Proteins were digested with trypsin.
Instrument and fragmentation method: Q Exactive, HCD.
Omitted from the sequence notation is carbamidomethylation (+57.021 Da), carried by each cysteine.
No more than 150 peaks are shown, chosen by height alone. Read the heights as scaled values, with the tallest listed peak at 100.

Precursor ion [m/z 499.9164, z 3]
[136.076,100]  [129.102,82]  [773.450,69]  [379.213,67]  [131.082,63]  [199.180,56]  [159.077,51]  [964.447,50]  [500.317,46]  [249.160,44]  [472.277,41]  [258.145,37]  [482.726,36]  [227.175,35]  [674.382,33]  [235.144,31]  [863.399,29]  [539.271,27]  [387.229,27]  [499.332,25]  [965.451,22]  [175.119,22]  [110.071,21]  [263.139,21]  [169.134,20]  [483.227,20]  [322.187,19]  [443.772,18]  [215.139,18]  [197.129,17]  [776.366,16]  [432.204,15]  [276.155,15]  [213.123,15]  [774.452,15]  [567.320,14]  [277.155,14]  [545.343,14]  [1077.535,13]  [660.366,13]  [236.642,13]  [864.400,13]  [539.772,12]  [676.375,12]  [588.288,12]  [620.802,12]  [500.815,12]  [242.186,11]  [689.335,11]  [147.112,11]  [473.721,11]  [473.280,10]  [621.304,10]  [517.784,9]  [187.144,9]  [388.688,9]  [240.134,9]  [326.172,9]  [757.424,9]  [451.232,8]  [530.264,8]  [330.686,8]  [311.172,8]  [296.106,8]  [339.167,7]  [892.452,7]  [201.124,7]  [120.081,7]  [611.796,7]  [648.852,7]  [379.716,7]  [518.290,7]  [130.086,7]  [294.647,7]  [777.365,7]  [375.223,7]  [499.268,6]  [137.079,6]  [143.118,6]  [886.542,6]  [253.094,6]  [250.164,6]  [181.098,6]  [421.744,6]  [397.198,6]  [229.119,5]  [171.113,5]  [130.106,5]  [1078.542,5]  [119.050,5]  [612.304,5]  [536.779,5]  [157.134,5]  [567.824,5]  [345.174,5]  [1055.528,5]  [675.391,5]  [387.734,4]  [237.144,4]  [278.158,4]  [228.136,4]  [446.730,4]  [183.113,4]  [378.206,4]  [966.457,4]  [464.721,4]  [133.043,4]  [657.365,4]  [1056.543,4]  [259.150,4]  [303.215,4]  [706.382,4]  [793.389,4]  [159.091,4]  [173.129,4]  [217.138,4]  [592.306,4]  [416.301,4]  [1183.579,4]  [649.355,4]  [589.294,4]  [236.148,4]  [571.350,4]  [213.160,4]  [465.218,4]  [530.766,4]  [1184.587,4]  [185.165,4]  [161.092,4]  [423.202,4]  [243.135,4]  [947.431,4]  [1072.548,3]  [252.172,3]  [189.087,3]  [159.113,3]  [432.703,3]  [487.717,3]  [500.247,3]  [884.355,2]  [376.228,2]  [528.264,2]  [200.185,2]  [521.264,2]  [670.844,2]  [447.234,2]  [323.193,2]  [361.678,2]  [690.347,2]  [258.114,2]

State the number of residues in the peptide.
13 amino acid residues.

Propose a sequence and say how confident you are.
  SAVYLTSSTHEFR (confident)

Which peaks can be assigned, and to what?
imm(H) 110.07, imm(F) 120.08, a2 131.08, imm(Y) 136.08, imm(Y) isotope 137.08, b2 159.08, y1 175.12, b3-H2O 240.13, b3 258.15, b3 isotope 259.15, y4++ 294.65, y2 322.19, y2 isotope 323.19, y5++ 345.17, y6++ 388.69, y7-H2O++ 423.20, y7++ 432.20, y7++ isotope 432.70, y3 451.23, y8-H2O++ 473.72, y8++ 482.73, y8++ isotope 483.23, y9-H2O++ 530.26, y9-H2O++ isotope 530.77, y9++ 539.27, y9++ isotope 539.77, y4 588.29, y4 isotope 589.29, y10-H2O++ 611.80, y10-H2O++ isotope 612.30, y10++ 620.80, y10++ isotope 621.30, y5 689.34, y6 776.37, y6 isotope 777.37, y7 863.40, y7 isotope 864.40, y8 964.45, y8 isotope 965.45, y8 2nd isotope 966.46, y9 1077.54, y9 isotope 1078.54
Probable co-eluting peptide: LLVEELKR (2+, m/z 500.31): b2 227.18, y2 303.22, y3 416.30, y4 545.34, y5 674.38, y6 773.45